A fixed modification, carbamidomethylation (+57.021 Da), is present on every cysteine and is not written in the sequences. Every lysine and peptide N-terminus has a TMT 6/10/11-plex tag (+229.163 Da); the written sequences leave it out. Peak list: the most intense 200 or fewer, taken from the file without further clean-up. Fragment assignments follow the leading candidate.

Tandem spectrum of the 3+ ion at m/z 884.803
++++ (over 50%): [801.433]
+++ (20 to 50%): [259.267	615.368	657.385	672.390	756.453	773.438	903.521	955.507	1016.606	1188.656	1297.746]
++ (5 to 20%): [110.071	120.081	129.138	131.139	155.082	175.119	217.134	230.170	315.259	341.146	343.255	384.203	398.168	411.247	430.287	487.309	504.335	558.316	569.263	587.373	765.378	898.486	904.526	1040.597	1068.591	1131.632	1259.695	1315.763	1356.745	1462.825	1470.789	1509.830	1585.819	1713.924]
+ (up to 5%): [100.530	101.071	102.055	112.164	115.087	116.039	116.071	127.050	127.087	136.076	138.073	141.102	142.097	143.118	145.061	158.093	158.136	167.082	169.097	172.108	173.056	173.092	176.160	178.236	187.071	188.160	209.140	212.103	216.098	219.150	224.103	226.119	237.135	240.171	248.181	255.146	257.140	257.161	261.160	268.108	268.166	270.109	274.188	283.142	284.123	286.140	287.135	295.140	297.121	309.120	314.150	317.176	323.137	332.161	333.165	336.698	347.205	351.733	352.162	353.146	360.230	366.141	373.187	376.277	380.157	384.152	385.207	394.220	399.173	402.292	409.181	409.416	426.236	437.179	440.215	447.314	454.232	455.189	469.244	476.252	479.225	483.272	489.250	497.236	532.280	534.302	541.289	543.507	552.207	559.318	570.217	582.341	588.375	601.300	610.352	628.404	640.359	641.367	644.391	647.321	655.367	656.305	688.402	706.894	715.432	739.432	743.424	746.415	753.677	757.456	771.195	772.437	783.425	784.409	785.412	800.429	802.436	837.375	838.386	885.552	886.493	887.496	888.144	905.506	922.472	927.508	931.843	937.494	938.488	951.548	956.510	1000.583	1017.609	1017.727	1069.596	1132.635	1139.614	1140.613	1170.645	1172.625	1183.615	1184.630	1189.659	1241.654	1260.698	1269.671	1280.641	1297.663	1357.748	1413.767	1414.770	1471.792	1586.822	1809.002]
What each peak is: y1 175.12 | y2 274.19 | y3 411.25 | y4 558.32 | y5 657.39 | y6 756.45 | y7 903.52 | y8 1016.61 | y9 1131.63 | y10 1188.66 | y11 1259.70 | y12 1356.75 | y13 1413.77 | y14 1470.79 | b1 343.26 | b2 430.29 | b3 487.31 | b4 615.37 | b5 672.39 | b6 801.43 | b7 898.49 | b8 955.51 | b9 1068.59 | y1-NH3 158.09 | y2-NH3 257.16 | y3-NH3 394.22 | y4-NH3 541.29 | y5-NH3 640.36 | y6-NH3 739.43 | y7-NH3 886.49 | y10-H2O 1170.65 | b5-NH3 655.37 | b6-H2O 783.43 | b6-NH3 784.41 | b8-H2O 937.49 | b8-NH3 938.49 | a1 315.26 | a2 402.29 | a4 587.37 | a5 644.39 | a6 773.44 | a8 927.51 | a9 1040.60 | internal-SG-H2O 127.05 | internal-PG-CO 127.09 | internal-PA-CO 141.10 | internal-SG 145.06 | internal-PG 155.08 | internal-PA 169.10 | internal-GD 173.06 | internal-GE 187.07 | internal-HV-CO 209.14 | internal-GGP 212.10 | internal-GPA 226.12 | internal-HV 237.14 | internal-LF 261.16 | internal-PGI 268.17 | internal-GGPA 283.14 | internal-GEP 284.12 | internal-GDL 286.14 | internal-GEPG 341.15 | internal-LFV 360.23 | internal-VFH 384.20 | internal-PAGDL 454.23 | internal-VVFH 483.27 | internal-PAGDLF 601.30 | imm Q 101.07 | imm E 102.06 | imm H 110.07 | imm F 120.08 | whole tag 230.17 | reporter 129.14 | reporter 131.14 | internal-VFH isotope 385.21 | y4 isotope 559.32 | a4 isotope 588.38 | y5-NH3 isotope 641.37 | y6 isotope 757.46 | b6-NH3 isotope 785.41 | b6 isotope 802.44 | y7-NH3 isotope 887.50 | y7 isotope 904.53 | b8 isotope 956.51 | y8 isotope 1017.61 | b9 isotope 1069.60 | y9 isotope 1132.64 | y10 isotope 1189.66 | y11 isotope 1260.70 | y12 isotope 1357.75 | y13 isotope 1414.77 | y14 isotope 1471.79
Interpretation: LSGQGEPGINGGPAGDLFVVFHVR (probable, 90%)
Chemical formula: C117[13C]4H187N32[15N]O34 | Calculated mass: 2651.4023 Da | Matched intensity: 72% | Bonds covered: 23 of 23

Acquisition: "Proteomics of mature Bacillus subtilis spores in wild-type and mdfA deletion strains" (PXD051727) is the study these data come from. The sample was sourced from Bacillus subtilis PY79. Protein digestion was performed with trypsin. The mass spectrometer was Orbitrap Fusion.